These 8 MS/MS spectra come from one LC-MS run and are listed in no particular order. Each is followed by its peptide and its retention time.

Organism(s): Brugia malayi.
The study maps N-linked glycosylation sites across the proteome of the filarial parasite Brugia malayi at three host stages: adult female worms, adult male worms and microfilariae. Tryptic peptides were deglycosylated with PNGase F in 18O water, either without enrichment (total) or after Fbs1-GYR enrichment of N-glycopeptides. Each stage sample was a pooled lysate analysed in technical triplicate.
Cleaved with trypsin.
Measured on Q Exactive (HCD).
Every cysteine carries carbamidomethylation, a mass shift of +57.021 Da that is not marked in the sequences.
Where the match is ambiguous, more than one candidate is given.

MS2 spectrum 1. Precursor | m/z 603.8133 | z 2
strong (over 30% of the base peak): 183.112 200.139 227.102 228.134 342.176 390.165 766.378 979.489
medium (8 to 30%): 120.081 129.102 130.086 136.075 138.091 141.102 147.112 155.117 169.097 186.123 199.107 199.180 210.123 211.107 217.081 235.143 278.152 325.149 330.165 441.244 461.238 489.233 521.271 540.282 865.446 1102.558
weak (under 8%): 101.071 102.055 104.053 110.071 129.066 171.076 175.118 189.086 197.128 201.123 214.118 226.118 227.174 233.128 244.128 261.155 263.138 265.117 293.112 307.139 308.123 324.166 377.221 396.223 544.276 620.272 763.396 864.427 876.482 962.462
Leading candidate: NLNVPEYVMK
Reliability: 99%
Peak identities:
147.112,y1 +K
278.152,y2 +M
377.221,y3 +V
540.282,y4 +Y
766.378,y6 +PE
865.446,y7 +V
979.489,y8 +N
228.134,b2 +NL
342.176,b3 +N
441.244,b4 +V
129.102,y1-H2O
130.086,y1-NH3
962.462,y8-NH3
210.123,b2-H2O
211.107,b2-NH3
324.166,b3-H2O
325.149,b3-NH3
521.271,b5-NH3
200.139,a2
186.123,int NV-CO
197.128,int VP
199.107,int PE-CO
214.118,int NV
227.102,int PE
235.143,int YV-CO
263.138,int YV
265.117,int EY-CO
293.112,int EY
390.165,int PEY
489.233,int VPEY
620.272,int PEYVM
102.055,immonium E
104.053,immonium M
136.075,immonium Y
Recorded at 65.7 min

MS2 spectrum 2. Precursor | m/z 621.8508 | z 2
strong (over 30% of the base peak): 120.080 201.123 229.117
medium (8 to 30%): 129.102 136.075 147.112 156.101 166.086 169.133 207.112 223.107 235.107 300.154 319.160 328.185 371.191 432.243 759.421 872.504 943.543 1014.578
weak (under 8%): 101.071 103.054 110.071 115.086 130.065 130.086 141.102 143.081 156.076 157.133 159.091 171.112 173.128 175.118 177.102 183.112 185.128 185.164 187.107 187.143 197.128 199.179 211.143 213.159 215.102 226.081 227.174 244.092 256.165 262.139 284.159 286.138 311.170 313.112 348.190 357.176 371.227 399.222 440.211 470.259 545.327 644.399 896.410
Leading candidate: DIAAIDVILGDK
Reliability: 99%
Peak identities:
147.112,y1 +K
262.139,y2 +D
319.160,y3 +G
432.243,y4 +L
545.327,y5 +I
644.399,y6 +V
759.421,y7 +D
872.504,y8 +I
943.543,y9 +A
1014.578,y10 +A
229.117,b2 +DI
300.154,b3 +A
371.191,b4 +A
129.102,y1-H2O
130.086,y1-NH3
201.123,a2
115.086,int AA-CO
143.081,int AA
157.133,int IA-CO
171.112,int LG
185.128,int IA
185.164,int VI-CO
187.107,int DV-CO
199.179,int IL-CO
213.159,int VI
215.102,int DV
227.174,int IL
256.165,int IAA
286.138,int LGD
328.185,int IDV
399.222,int AIDV
Recorded at 107.3 min

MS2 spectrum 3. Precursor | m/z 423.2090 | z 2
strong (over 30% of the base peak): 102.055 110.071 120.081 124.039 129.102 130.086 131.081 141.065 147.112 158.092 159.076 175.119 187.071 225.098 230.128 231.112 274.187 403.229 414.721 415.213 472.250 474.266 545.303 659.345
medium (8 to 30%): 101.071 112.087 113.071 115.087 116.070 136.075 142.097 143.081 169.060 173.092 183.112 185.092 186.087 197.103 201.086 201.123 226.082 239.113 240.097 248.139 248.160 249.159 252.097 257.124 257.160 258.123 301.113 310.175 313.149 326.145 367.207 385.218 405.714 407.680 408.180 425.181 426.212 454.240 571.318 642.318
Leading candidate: GENAAEVR
Reliability: 99%
Peak identities:
175.119,y1 +R
274.187,y2 +V
403.229,y3 +E
474.266,y4 +A
545.303,y5 +A
659.345,y6 +N
187.071,b2 +GE
301.113,b3 +N
158.092,y1-NH3
257.160,y2-NH3
385.218,y3-H2O
642.318,y6-NH3
169.060,b2-H2O
425.181,b5-H2O
159.076,a2
257.124,int NAA
102.055,immonium E
112.087,immonium R-NH3
Recorded at 19.8 min

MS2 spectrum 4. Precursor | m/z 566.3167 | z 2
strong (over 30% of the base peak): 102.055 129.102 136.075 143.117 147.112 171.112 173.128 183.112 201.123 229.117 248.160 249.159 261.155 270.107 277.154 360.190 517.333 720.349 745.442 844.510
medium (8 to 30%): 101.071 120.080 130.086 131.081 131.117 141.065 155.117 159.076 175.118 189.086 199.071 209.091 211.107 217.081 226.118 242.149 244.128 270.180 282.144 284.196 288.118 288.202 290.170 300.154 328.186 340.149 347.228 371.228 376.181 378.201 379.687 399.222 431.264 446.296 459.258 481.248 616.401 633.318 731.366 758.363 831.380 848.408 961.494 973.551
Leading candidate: ASEVEVAVVTK
Reliability: 99%
Peak identities:
147.112,y1 +K
248.160,y2 +T
347.228,y3 +V
446.296,y4 +V
517.333,y5 +A
616.401,y6 +V
745.442,y7 +E
844.510,y8 +V
973.551,y9 +E
159.076,b2 +AS
288.118,b3 +E
129.102,y1-H2O
130.086,y1-NH3
141.065,b2-H2O
270.107,b3-H2O
131.081,a2
270.180,int VAV
282.144,int EVA-H2O
300.154,int EVA
328.186,int VEV
371.228,int AVVT
399.222,int VEVA
102.055,immonium E
Recorded at 45.7 min

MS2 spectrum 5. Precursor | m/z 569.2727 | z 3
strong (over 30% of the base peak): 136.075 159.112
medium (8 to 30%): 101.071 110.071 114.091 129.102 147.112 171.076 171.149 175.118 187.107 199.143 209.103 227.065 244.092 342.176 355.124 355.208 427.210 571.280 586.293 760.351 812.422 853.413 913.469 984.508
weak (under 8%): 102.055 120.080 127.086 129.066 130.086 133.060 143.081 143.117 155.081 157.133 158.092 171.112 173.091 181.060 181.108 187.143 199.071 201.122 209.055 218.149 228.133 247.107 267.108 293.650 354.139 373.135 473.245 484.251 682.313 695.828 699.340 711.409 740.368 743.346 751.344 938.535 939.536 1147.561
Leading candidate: SVEDQYATLQSEHAK
Reliability: 99%
Peak identities:
147.112,y1 +K
218.149,y2 +A
355.208,y3 +H
484.251,y4 +E
571.280,y5 +S
699.340,y6 +Q
812.422,y7 +L
913.469,y8 +T
984.508,y9 +A
1147.561,y10 +Y
695.828,y12++ +DQ
760.351,y13++ +E
187.107,b2 +SV
129.102,y1-H2O
130.086,y1-NH3
201.122,y2-NH3
682.313,y6-NH3
751.344,y13-H2O++
159.112,a2
155.081,int AT-H2O
173.091,int AT
181.108,int HA-CO
209.103,int HA
244.092,int DQ
267.108,int EH
354.139,int SEH
355.124,int EDQ-H2O
373.135,int EDQ
101.071,immonium Q
102.055,immonium E
110.071,immonium H
136.075,immonium Y
Recorded at 44.0 min

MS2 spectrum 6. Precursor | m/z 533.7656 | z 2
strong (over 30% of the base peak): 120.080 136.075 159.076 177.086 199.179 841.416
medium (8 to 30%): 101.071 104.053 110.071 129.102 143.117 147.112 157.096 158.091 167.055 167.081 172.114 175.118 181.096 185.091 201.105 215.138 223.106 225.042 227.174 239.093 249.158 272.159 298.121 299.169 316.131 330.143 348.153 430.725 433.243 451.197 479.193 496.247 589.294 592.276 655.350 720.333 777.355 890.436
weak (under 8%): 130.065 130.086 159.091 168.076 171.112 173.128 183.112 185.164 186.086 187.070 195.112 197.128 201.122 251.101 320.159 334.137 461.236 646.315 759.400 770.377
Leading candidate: MPSYLQGITG
Reliability: 99%
Peak identities:
177.086,y2 +TG
316.131,b3 +MPS
479.193,b4 +Y
592.276,b5 +L
720.333,b6 +Q
777.355,b7 +G
890.436,b8 +I
159.076,y2-H2O
272.159,y3-H2O
298.121,b3-H2O
201.105,a2
451.197,a4
299.169,int LQG
330.143,int PSY-H2O
348.153,int PSY
461.236,int PSYL
589.294,int PSYLQ
646.315,int PSYLQG
101.071,immonium Q
104.053,immonium M
136.075,immonium Y
Recorded at 82.8 min

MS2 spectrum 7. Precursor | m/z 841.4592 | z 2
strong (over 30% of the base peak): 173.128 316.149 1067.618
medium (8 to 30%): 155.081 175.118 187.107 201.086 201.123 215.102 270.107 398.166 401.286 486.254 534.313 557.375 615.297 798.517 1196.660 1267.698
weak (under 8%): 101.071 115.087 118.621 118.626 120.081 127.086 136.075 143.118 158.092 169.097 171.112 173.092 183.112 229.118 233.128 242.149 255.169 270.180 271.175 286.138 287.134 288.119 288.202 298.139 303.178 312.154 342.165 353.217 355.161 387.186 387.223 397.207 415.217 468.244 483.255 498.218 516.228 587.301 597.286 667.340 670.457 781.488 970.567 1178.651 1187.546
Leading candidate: SLDVAEPGDQLGVLLR
Reliability: 99%
Peak identities:
175.118,y1 +R
288.202,y2 +L
401.286,y3 +L
557.375,y5 +GV
670.457,y6 +L
798.517,y7 +Q
970.567,y9 +GD
1067.618,y10 +P
534.313,y10++
1196.660,y11 +E
1267.698,y12 +A
201.123,b2 +SL
316.149,b3 +D
415.217,b4 +V
486.254,b5 +A
615.297,b6 +E
158.092,y1-NH3
271.175,y2-NH3
781.488,y7-NH3
1178.651,y11-H2O
183.112,b2-H2O
298.139,b3-H2O
397.207,b4-H2O
468.244,b5-H2O
597.286,b6-H2O
173.128,a2
387.223,a4
587.301,a6
127.086,int PG-CO
143.118,int VA-CO
155.081,int PG
171.112,int VA
173.092,int AE-CO
187.107,int DV-CO
201.086,int AE
215.102,int DV
229.118,int LD
242.149,int QL
270.107,int PGD
270.180,int LGV
286.138,int DVA
355.161,int AEPG
398.166,int PGDQ
101.071,immonium Q
Recorded at 96.9 min

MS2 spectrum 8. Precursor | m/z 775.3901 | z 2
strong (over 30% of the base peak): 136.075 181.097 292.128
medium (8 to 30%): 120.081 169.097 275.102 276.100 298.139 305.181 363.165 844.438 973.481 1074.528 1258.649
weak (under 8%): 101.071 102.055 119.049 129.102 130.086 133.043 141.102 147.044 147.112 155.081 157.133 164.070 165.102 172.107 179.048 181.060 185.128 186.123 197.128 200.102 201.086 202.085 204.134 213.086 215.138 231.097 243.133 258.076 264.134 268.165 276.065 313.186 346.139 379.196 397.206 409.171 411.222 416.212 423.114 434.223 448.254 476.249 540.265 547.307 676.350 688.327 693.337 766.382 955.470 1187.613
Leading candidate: YQALTEPAELETGK
Reliability: 99%
Peak identities:
147.112,y1 +K
204.134,y2 +G
305.181,y3 +T
434.223,y4 +E
547.307,y5 +L
676.350,y6 +E
844.438,y8 +PA
973.481,y9 +E
1074.528,y10 +T
1187.613,y11 +L
1258.649,y12 +A
292.128,b2 +YQ
363.165,b3 +A
476.249,b4 +L
129.102,y1-H2O
130.086,y1-NH3
186.123,y2-H2O
416.212,y4-H2O
955.470,y9-H2O
275.102,b2-NH3
346.139,b3-NH3
688.327,b6-H2O
264.134,a2
448.254,a4
766.382,precursor-H2O++
141.102,int PA-CO
157.133,int AL-CO
169.097,int PA
172.107,int QA-CO
185.128,int AL
197.128,int LT-H2O
200.102,int QA
201.086,int AE
213.086,int TE-H2O
215.138,int LT
231.097,int TE
243.133,int EL
298.139,int EPA
313.186,int QAL
411.222,int PAEL
540.265,int PAELE
101.071,immonium Q
102.055,immonium E
136.075,immonium Y
Recorded at 60.1 min